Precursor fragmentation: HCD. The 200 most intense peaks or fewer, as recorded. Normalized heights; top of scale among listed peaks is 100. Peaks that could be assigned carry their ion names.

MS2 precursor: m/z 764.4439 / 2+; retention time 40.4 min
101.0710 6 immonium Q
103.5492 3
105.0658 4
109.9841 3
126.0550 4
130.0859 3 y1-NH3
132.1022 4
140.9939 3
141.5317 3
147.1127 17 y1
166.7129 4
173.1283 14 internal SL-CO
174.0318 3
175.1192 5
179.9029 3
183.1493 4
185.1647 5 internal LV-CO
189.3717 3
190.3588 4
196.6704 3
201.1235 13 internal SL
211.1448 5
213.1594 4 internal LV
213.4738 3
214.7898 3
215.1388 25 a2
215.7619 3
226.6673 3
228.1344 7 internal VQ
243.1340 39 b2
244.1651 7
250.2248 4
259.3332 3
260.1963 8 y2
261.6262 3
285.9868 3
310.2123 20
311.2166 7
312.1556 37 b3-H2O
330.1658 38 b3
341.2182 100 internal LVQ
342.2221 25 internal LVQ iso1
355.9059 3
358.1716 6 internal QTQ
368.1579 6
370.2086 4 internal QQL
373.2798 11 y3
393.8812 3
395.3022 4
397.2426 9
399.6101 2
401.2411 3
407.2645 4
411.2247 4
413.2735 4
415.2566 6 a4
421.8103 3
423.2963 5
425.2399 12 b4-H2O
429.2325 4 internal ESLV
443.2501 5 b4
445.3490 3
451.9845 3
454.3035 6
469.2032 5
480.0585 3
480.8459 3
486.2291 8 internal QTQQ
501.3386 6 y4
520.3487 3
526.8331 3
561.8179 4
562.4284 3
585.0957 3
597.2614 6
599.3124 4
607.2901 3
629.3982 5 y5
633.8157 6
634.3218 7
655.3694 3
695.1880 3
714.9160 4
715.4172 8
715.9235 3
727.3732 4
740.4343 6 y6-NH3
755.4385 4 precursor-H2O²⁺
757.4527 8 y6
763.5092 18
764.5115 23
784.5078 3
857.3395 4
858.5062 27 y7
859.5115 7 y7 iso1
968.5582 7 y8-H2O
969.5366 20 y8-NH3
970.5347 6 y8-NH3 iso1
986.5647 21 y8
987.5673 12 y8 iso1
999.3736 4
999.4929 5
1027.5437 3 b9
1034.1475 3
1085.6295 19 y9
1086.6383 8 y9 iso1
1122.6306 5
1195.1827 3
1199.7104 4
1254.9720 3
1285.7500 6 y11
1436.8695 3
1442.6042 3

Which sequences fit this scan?
LESLVQTQQQLIK
Conf.: 99%